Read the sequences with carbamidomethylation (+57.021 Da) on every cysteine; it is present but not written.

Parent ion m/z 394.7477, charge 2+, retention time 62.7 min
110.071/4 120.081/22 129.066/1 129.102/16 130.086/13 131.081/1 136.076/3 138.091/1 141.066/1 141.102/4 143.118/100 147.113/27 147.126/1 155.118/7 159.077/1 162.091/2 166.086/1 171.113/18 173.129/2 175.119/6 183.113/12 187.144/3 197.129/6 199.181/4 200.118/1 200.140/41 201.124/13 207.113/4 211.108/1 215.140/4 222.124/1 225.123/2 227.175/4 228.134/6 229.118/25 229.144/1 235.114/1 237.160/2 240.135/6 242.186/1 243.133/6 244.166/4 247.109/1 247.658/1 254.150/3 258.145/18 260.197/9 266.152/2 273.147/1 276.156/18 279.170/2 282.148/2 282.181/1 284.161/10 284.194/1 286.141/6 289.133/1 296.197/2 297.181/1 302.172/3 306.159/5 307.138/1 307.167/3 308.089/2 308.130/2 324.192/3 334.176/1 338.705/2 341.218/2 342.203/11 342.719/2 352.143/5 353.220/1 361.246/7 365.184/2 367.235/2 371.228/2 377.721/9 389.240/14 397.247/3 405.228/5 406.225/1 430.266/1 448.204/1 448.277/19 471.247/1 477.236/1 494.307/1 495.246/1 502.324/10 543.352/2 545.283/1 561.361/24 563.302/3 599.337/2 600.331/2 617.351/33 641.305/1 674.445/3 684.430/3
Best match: NLLSTLK
Chance of being right: 45%
Also possible: NLISTLK 45%; NIISTLK 10%
Annotated peaks, assuming the first: 129.102: y1-H2O; 130.086: y1-NH3; 147.113: y1; 200.140: a2; 211.108: b2-NH3; 228.134: b2; 242.186: y2-H2O; 260.197: y2; 284.161: internal LST-H2O; 302.172: internal LST; 324.192: b3-NH3; 341.218: b3; 361.246: y3; 430.266: y4-H2O; 448.277: y4; 543.352: y5-H2O; 561.361: y5; 674.445: y6

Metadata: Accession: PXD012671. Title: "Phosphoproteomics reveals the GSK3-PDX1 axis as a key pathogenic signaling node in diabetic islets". The study's record names Homo sapiens and Mus musculus. Experimental condition: material: pancreatic islets. The protease used was trypsin. The instrument was Q Exactive, and the fragmentation method was HCD.